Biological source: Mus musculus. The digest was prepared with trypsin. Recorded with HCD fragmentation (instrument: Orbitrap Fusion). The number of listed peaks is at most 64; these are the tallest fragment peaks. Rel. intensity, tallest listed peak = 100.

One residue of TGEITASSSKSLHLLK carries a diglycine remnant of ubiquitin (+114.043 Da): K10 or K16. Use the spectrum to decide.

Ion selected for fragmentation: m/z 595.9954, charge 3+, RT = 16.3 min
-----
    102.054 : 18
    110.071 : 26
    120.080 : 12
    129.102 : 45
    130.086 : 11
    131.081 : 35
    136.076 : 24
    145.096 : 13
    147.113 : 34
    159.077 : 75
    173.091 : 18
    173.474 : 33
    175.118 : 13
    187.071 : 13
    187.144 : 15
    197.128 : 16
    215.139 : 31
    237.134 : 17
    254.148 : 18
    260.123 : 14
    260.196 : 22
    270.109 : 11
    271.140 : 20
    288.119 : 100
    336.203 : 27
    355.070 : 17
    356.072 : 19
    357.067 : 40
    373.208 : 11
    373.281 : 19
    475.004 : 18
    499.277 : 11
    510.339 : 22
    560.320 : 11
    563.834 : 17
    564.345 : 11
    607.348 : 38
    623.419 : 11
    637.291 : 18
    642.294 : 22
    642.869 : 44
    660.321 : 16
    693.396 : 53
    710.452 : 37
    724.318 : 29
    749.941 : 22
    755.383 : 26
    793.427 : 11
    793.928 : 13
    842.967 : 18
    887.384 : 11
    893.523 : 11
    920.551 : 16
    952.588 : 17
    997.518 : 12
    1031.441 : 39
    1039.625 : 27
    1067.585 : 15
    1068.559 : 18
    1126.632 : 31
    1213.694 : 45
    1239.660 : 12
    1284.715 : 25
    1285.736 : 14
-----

Localized to K10: TGEITASSSK[GG]SLHLLK. The site that agrees with y(1) at 147.113, y(4) at 510.339 and y(6) at 710.452 is K10 and not K16.

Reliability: secure
Annotated peaks:
mz,ion
288.119,b(3)
159.077,b(2)
693.396,y(12)++
1213.694,y(10)
129.102,y(1)-H2O
642.869,y(11)++
607.348,y(10)++
710.452,y(6)
131.081,a(2)
147.113,y(1)
215.139,internal IT
1039.625,y(8)
755.383,b(14)-NH3++
110.071,imm. H
1284.715,y(11)
510.339,y(4)
749.941,y(13)++
260.196,y(2)
373.281,y(3)
842.967,y(15)++
102.054,imm. E
173.091,internal TA
563.834,y(9)++
952.588,y(7)
197.128,internal IT-H2O
660.321,b(7)
187.144,y(3)++
260.123,a(3)
145.096,internal TA-CO
187.071,internal GE
373.208,internal ITAS
270.109,b(3)-H2O
623.419,y(5)
130.086,y(1)-NH3